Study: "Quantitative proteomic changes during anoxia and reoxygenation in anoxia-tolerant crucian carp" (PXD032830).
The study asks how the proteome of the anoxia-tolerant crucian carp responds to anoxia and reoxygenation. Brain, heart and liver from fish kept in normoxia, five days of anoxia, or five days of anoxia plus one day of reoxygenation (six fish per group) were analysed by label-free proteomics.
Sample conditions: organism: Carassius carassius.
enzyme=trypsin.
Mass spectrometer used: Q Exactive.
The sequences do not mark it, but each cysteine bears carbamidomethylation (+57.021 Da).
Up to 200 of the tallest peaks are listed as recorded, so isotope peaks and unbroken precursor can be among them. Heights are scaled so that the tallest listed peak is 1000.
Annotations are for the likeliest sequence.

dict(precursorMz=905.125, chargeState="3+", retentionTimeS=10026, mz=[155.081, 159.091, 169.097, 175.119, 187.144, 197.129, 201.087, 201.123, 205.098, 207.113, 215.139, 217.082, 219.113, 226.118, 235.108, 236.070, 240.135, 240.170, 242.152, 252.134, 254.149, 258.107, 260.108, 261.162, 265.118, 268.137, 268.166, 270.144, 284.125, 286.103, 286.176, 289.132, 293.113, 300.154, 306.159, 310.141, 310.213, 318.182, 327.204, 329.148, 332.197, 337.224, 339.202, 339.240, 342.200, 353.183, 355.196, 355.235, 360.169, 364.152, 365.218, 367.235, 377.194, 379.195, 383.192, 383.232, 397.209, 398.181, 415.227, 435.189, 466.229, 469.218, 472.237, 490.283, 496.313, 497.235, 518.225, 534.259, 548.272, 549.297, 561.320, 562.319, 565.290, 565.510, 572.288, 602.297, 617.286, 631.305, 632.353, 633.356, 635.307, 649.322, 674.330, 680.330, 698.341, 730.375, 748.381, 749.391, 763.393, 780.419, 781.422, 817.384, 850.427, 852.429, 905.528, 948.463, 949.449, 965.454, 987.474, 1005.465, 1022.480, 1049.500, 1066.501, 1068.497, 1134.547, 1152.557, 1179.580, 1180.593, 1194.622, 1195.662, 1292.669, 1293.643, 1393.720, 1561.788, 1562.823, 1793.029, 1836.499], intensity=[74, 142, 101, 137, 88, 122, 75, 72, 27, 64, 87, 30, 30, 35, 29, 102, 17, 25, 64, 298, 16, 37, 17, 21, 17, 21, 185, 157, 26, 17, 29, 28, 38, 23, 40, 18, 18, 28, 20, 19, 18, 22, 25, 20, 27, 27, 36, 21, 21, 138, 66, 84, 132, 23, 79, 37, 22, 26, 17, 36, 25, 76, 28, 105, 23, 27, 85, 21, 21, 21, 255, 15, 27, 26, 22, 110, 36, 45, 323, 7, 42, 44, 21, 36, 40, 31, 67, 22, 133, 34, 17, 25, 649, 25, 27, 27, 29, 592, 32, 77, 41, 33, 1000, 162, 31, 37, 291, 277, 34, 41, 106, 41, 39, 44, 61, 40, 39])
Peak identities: y1 (175.119), y2 (306.159), y3 (377.194), y4 (490.283), y5 (561.320), y6 (632.353), y7 (763.393), y8 (850.427), y9 (965.454), y10 (1066.501), y11 (1179.580), y12 (1292.669), y13 (1393.720), y15 (1561.788), b2 (215.139), b3 (286.176), b6 (649.322), b7 (748.381), b9 (948.463), b11 (1152.557), y2-NH3 (289.132), y3-NH3 (360.169), b2-H2O (197.129), b3-H2O (268.166), b6-H2O (631.305), b7-H2O (730.375), b10-H2O (987.474), b11-H2O (1134.547), a2 (187.144), int PA (169.097), int EA (201.087), int GF (205.098), int AY-CO (207.113), int TD (217.082), int AY (235.108), int AVA (242.152), int PAT-H2O (252.134), int AEG (258.107), int YE-CO (265.118), int PAT (270.144), int YE (293.113), int EAV (300.154), int AALA (327.204), int AYE (364.152), int AYEA (435.189), int PATLI (496.313), y5+i (562.319), y6+i (633.356), b7+i (749.391), y11+i (1180.593)
Sequences that fit: {"LTAYEAVAEGFPATLITDSMAALAMR": "almost certain"}
Modifications: none
Formula: C120H193N29O38S2
Calculated monoisotopic mass: 2712.3503 Da
Share of listed intensity explained: 70%
Cleavages seen: 19 of 25
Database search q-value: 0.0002
Precursor neutral mass: 2712.353 Da